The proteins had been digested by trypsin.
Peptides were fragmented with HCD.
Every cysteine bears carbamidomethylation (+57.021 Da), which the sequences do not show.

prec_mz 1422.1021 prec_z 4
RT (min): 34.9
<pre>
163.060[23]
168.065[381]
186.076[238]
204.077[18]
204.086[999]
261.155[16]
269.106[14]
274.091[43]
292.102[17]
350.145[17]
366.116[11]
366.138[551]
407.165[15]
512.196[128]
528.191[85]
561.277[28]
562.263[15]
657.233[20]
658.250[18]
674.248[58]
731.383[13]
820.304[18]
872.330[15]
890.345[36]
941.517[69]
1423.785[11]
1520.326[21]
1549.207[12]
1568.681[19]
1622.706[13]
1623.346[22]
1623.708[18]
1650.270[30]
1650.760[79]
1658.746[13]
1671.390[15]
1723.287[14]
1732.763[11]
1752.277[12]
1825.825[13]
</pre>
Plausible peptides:
1. MHYDQSQPPYYN[+2586.9200]VTAM[+15.9949]NVPIAVWNGGK as its M+2 isotope 90%
Monoisotopic mass: 5682.3469 Da
Matched intensity: 88%
Bonds covered: 6 of 26
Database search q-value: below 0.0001
Neutral mass: 5684.379 Da (M+2 peak)
Order taken from the database: M1-H2, Y3-Q7, P8-V18, P19-I20, A21-V22, W23-N24, G25-K27
Ions assigned:
<pre>
163.060[23] "?"
168.065[381] "ox HexNAc-2H2O"
186.076[238] "ox HexNAc-H2O"
204.077[18] "?"
204.086[999] "ox HexNAc"
261.155[16] "y3"
269.106[14] "b2"
274.091[43] "ox NeuAc-H2O"
292.102[17] "ox NeuAc"
350.145[17] "?"
366.116[11] "?"
366.138[551] "ox HexHexNAc"
407.165[15] "?"
512.196[128] "ox HexHexNAcFuc"
528.191[85] "ox Hex2HexNAc"
561.277[28] "y5"
562.263[15] "?"
657.233[20] "ox HexHexNAcNeuAc"
658.250[18] "?"
674.248[58] "?"
731.383[13] "y7"
820.304[18] "?"
872.330[15] "b7-H2O"
890.345[36] "b7"
941.517[69] "y9"
1423.785[11] "?"
1520.326[21] "?"
1549.207[12] "?"
1568.681[19] "?"
1622.706[13] "?"
1623.346[22] "?"
1623.708[18] "?"
1650.270[30] "Y1(2+)"
1650.760[79] "Y1(2+)+i"
1658.746[13] "?"
1671.390[15] "?"
1723.287[14] "Y1+Fuc(2+)"
1732.763[11] "?"
1752.277[12] "?"
1825.825[13] "?"
</pre>